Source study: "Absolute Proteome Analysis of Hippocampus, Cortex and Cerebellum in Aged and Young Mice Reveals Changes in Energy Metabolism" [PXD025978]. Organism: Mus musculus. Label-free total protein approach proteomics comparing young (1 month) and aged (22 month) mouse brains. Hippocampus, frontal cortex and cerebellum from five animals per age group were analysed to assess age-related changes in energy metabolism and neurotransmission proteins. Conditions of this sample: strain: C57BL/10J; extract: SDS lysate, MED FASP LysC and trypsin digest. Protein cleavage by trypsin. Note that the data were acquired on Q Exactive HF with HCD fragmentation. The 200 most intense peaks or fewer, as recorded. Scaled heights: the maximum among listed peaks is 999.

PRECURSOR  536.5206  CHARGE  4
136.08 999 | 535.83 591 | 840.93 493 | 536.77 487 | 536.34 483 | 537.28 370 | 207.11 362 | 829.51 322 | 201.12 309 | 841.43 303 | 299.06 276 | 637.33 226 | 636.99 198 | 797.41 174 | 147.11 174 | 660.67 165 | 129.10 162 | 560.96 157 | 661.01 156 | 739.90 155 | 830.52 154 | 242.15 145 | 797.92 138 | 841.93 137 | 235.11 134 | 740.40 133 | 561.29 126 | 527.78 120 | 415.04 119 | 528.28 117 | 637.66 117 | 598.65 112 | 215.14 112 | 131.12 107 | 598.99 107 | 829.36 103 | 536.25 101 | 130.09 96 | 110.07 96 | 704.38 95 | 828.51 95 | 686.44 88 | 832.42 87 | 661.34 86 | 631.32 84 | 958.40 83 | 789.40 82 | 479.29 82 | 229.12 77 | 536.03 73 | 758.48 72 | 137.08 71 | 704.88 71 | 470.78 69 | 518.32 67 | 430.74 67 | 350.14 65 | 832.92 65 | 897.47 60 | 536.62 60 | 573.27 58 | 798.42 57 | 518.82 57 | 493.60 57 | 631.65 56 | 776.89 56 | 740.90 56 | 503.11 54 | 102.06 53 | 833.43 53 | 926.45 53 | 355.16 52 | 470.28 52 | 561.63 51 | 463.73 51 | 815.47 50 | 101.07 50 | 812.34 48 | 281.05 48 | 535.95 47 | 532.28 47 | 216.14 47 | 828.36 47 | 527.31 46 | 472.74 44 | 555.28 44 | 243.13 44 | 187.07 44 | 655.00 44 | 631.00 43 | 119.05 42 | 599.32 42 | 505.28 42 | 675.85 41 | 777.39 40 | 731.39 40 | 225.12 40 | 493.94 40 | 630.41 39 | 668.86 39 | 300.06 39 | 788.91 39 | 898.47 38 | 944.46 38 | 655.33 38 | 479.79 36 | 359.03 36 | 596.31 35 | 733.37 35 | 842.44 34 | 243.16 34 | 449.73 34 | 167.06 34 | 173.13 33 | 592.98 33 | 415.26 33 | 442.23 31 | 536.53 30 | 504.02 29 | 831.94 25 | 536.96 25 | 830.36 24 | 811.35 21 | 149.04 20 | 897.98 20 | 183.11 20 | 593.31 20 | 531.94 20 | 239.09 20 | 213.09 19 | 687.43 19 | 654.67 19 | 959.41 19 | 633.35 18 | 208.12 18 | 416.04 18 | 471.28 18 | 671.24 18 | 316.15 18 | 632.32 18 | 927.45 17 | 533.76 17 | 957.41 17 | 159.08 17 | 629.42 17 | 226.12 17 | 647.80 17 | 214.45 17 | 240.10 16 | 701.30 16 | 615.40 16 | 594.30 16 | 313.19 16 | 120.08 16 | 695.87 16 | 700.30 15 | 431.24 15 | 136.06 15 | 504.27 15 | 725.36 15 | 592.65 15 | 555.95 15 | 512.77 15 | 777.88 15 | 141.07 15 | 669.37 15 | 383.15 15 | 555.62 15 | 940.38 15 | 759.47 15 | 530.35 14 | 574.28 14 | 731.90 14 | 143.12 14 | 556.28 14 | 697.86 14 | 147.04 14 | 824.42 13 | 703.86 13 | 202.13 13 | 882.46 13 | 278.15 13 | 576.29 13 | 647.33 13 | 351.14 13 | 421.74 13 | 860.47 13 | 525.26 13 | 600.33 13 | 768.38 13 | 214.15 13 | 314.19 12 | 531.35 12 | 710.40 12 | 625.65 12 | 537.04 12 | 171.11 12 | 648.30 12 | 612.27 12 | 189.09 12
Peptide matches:
  YADLSDAANRNHEALRQAK (confidence 99%)
PTMs: none
Elemental formula: C89H143N31O31
Precursor mass error: -1.6 ppm
Explained intensity: 48%
Precursor neutral mass: 2142.053 Da
Ions assigned: 101.07 [Imm-Q], 102.06 [Imm-E], 110.07 [Imm-H], 129.10 [y(1)-H2O], 130.09 [y(1)-NH3], 136.08 [Imm-Y], 137.08 [Imm-Y M+1], 147.11 [y(1)], 159.08 [internal-AD-CO], 187.07 [internal-AD], 201.12 [y(2)-NH3], 202.13 [y(2)-NH3 M+1], 207.11 [a(2)], 208.12 [a(2) M+1], 229.12 [internal-DL], 235.11 [b(2)], 316.15 [internal-DLS], 350.14 [b(3)], 351.14 [b(3) M+1], 493.60 [y(13) 3+], 493.94 [y(13) 3+ M+1], 531.94 [y(14) 3+], 560.96 [y(15) 3+], 561.29 [y(15) 3+ M+1], 561.63 [y(15) 3+ M+2], 598.65 [y(16) 3+], 598.99 [y(16) 3+ M+1], 599.32 [y(16) 3+ M+2], 615.40 [y(5)], 636.99 [y(17) 3+], 637.33 [y(17) 3+ M+1], 637.66 [y(17) 3+ M+2], 660.67 [y(18) 3+], 661.01 [y(18) 3+ M+1], 661.34 [y(18) 3+ M+2], 668.86 [y(11) 2+], 669.37 [y(11) 2+ M+1], 686.44 [y(6)], 687.43 [y(6) M+1], 695.87 [y(12)-NH3 2+], 704.38 [y(12) 2+], 704.88 [y(12) 2+ M+1], 731.39 [y(13)-NH3 2+], 739.90 [y(13) 2+], 740.40 [y(13) 2+ M+1], 740.90 [y(13) 2+ M+2], 788.91 [y(14)-NH3 2+], 797.41 [y(14) 2+], 797.92 [y(14) 2+ M+1], 798.42 [y(14) 2+ M+2], 815.47 [y(7)], 832.42 [y(15)-NH3 2+], 832.92 [y(15)-NH3 2+ M+1], 833.43 [y(15)-NH3 2+ M+2], 840.93 [y(15) 2+], 841.43 [y(15) 2+ M+1], 841.93 [y(15) 2+ M+2], 842.44 [y(15) 2+ M+3], 897.47 [y(16) 2+]